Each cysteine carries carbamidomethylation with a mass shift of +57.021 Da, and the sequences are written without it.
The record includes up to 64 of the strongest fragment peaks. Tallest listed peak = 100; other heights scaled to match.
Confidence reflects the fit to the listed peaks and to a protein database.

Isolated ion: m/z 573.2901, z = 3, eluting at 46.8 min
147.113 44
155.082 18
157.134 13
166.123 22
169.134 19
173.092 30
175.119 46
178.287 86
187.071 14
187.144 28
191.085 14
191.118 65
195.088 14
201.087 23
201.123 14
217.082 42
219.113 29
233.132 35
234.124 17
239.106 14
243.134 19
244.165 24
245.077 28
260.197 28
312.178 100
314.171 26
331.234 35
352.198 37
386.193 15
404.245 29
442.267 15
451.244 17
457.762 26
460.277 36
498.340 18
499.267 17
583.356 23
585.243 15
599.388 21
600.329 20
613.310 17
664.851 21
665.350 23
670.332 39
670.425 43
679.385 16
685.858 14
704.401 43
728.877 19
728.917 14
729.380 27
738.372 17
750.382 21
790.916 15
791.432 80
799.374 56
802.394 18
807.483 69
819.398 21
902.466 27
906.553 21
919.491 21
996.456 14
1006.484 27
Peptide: TLHFNGEQSMIEALK [99%]
PTMs: none
Elemental formula: C75H120N20O24S
Calculated mass: 1716.8505 Da
Mass error: -1.2 ppm
Share of listed intensity explained: 33%
Cleavages seen: 11 of 14
Species: Escherichia coli
Precursor neutral mass: 1716.848 Da
Order not fixed by the main ion series: T1-H3, M10-I11
Fragment annotation:
147.113,y1+
260.197,y2+
331.234,y3+
166.123,y3++
460.277,y4+
704.401,y6+
791.432,y7+
919.491,y8+
352.198,b3+
499.267,b4+
613.310,b5+
670.332,b6+
799.374,b7+
442.267,y4-H2O+
902.466,y8-NH3+
451.244,y8-H2O++
996.456,b9-H2O+
187.144,a2+
314.171,internal IEA

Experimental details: The sample was prepared from Escherichia coli. The study develops and validates false-discovery-rate estimation for protein-protein interactions identified by crosslinking mass spectrometry in E. coli. In this dataset, complexes affinity-purified from E. coli K12 strains with endogenously SPA-tagged RpoB, NusG or YacL were crosslinked with the photoactivatable crosslinker sulfo-SDA. Crosslinked peptides were separated by size exclusion and acquired per fraction in duplicate injections to map the binding site of YacL on RNA polymerase. Experimental condition: run type: fraction series; strain: K12; material: affinity pull-down eluate from cell lysate; genotype: SPA-tagged yacL; treatment: anti-FLAG pull-down, bait YacL; extract: sulfo-SDA crosslinked tryptic peptides, peptide size exclusion fraction; fraction: SEC fraction 09. The protease here was trypsin. Mass spectrometer: Orbitrap Fusion Lumos.